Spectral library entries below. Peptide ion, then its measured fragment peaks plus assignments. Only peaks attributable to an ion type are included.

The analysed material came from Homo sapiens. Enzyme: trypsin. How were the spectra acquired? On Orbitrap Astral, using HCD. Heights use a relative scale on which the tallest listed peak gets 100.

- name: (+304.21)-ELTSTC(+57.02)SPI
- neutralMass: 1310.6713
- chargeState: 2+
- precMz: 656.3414
Ion m/z;Int.;Ion
229.155;100;y2
305.214;9;tag ion
316.185;9;y3
434.257;15;b1
547.339;27;b2
648.388;48;b3
717.405;13;b4-18
735.420;30;b4
836.467;12;b5
978.481;11;b6-18
996.503;15;b6
$$$$
Probability: 99%